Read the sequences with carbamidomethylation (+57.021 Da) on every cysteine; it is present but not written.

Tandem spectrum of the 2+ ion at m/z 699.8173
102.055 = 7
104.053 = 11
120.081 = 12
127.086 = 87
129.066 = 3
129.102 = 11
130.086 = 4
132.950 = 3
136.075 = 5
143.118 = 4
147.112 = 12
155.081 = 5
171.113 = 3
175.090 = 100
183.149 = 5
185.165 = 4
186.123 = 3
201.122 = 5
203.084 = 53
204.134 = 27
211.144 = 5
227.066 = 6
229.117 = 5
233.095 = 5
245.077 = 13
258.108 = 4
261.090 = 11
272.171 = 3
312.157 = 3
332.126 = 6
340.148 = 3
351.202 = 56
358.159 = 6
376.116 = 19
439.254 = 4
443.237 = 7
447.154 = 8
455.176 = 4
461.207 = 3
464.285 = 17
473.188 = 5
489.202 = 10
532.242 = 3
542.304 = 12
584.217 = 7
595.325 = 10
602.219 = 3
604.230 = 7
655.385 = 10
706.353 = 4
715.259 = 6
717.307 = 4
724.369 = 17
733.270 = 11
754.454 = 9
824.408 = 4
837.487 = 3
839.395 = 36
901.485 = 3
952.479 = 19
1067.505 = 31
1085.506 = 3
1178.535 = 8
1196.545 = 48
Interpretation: AMEDLDEMIFGK [firm, 99%]
Mods: none; Molecular formula: C60H95N13O21S2; Calculated mass: 1397.6207 Da; Mass error: -0.5 ppm; Share of listed intensity explained: 71%; Precursor neutral mass: 1397.620 Da; Order not shown by the fragments: A1-M2
Annotated peaks:
ion	m/z
a2	175.090
y3	351.202
b2	203.084
y10	1196.545
y7	839.395
y9	1067.505
y2	204.134
int. MED	376.116
y8	952.479
y6	724.369
y4	464.285
int. ED	245.077
imm(F)	120.081
y1	147.112
int. ME	261.090
imm(M)	104.053
y1-H2O	129.102
y5	595.325
int. MEDL	489.202
b4	447.154
y10-H2O	1178.535
imm(E)	102.055
int. EDL	358.159
int. ED-H2O	227.066
b3	332.126
int. EDLD	473.188
int. DL	229.117
int. DL-CO	201.122
int. ME-CO	233.095
y1-NH3	130.086
y6-H2O	706.353
y2-H2O	186.123
int. EDL-H2O	340.148

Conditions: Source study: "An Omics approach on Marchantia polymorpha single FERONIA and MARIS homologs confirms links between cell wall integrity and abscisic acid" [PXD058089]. The sample derives from Marchantia polymorpha. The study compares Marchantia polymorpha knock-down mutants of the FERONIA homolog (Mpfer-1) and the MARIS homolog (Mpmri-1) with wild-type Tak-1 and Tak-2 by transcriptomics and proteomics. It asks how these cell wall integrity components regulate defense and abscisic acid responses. Conditions of this sample: run type: fraction series; material: thallus with rhizoids; pooled conditions: Tak-1, Tak-2, Mpfer-1, Mpmri-1; extract: strong cation exchange fractionation; fraction: SCX fraction 6. Peptides were produced with trypsin as the protease. Instrument: Q Exactive Plus (fragmentation by HCD).